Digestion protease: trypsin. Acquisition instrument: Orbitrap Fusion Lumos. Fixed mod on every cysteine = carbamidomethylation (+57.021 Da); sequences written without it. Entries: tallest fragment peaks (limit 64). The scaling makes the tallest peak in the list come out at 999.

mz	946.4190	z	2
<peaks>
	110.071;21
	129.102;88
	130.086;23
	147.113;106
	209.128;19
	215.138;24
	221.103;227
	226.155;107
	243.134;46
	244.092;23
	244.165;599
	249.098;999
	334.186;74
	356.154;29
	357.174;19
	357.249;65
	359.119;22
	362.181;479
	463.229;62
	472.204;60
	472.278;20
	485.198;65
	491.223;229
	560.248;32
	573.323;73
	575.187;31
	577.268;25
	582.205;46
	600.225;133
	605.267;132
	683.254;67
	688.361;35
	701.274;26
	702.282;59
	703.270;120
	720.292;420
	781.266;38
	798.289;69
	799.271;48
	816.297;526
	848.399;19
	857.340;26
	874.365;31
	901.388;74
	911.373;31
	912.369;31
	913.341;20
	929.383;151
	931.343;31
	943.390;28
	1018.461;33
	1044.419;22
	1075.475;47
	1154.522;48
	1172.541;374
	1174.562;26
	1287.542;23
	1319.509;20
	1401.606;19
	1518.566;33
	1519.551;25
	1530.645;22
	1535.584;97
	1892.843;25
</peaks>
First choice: (-17.03)-QHLENDPGSNEDTDIPK
Estimated confidence: 99%
PTMs: cyclisation to pyroglutamate on the N-terminus | Formula: C78H118N22O33 | Precursor error: +0.1 ppm | Share of listed intensity explained: 78% | Bonds covered: 11 of 16 | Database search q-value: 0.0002 | Order taken from the database: Q1-H2, P7-G8, S9-D12
Labelled peaks: 249.10 b2, 244.17 y2, 362.18 b3, 720.29 b6, 1172.54 y11, 491.22 b4, 221.10 a2, 600.23 internal PGSNED, 605.27 b5, 703.27 b6-NH3, 226.16 y2-H2O, 147.11 y1, 1535.58 b14, 129.10 y1-H2O, 334.19 a3, 573.32 y5, 357.25 y3, 485.20 internal PGSNE, 463.23 a4, 472.20 internal LEND, 702.28 b6-H2O, 1154.52 y11-H2O, 243.13 internal LE, 1518.57 b14-NH3, 1018.46 y9, 874.37 b8, 356.15 internal PGSN, 943.39 b9-H2O, 857.34 b8-NH3, 577.27 a5, 215.14 internal LE-CO, 244.09 internal EN, 130.09 y1-NH3, 1530.65 y14, 359.12 internal END, 110.07 H immonium, 472.28 y4, 1319.51 b12, 357.17 internal LEN, 1401.61 y13